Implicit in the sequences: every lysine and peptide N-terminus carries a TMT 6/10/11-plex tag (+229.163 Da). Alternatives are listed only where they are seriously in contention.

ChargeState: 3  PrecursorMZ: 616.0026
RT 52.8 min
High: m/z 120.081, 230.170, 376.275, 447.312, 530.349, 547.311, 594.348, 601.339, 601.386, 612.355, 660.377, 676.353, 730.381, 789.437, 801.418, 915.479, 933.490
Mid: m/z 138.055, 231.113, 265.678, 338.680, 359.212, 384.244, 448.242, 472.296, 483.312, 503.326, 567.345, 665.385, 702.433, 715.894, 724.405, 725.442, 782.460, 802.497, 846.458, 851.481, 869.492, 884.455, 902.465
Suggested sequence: AM[Oxidation]VELGSFTAM[Oxidation]AK
Confidence: 99%
Runners-up: none found
Modified residues: oxidation on M2 and oxidation on M11; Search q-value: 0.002; Source protein: Hemocyanin type 1 (A0A7R6RYX0); Residues: 3361-3373; Observed mass: 1844.986 Da; Order not shown by the fragments: A1-M2, F8-T9
Annotated peaks: y1 +K (376.275); y2 +A (447.312); y3 +M[Oxidation] (594.348); y4 +A (665.385); b2 +AM[Oxidation] (448.242); b3 +V (547.311); b4 +E (676.353); b5 +L (789.437); b6 +G (846.458); b7 +S (933.490); y3-CH4SO (530.349); y4-CH4SO (601.386); y5-CH4SO (702.433); b2-CH4SO (384.244); b3-CH4SO (483.312); b4-CH4SO (612.355); b5-CH4SO (725.442); b6-CH4SO (782.460); b7-CH4SO (869.492); b7-H2O (915.479); Imm-F (120.081); whole tag (230.170)

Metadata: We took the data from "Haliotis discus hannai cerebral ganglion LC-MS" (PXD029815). The sample comes from Haliotis discus hannai. Recorded for this sample: run type: fraction series; material: cerebral ganglion; time of day: 00:00 (group D) and 12:00 (group L) mixed in TMT set. Cleaved with trypsin. MS instrument: LTQ FT | fragmentation: HCD.